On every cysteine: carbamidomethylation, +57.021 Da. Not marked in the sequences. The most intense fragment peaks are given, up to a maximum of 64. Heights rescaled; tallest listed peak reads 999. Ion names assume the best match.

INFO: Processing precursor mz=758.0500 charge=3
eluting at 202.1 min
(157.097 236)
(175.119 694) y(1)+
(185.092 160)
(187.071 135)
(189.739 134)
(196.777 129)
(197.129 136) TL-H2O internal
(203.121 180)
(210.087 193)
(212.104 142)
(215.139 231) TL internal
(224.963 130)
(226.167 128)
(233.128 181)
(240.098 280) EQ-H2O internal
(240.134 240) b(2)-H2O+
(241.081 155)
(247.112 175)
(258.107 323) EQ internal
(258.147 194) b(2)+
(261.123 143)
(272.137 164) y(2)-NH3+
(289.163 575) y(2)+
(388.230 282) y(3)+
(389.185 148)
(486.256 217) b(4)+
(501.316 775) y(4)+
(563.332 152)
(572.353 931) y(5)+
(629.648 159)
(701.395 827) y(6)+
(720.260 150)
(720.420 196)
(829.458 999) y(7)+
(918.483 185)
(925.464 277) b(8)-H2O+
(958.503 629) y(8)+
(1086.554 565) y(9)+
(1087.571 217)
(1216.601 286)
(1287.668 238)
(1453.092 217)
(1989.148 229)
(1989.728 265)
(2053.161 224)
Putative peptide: EKIDLENTLEQEQEALVNR with an M+1 precursor, more likely than not, 75% or EKIDLENTLEQ(+0.98)EQEALVNR, less likely, 10% or EKIDLEN(+0.98)TLEQEQEALVNR, less likely, 5%
Protein: Coiled-coil domain-containing protein 6 (CCDC6, Q16204); Protein positions: 198-216; Organism: Homo sapiens; Precursor neutral mass: 2271.128 Da (M+1 peak)

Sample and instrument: The material is from Homo sapiens. Recorded for this sample: method: SILAC spike-in standard, Q Exactive LC-MS/MS. Cleaved with trypsin. Fragmentation method: HCD.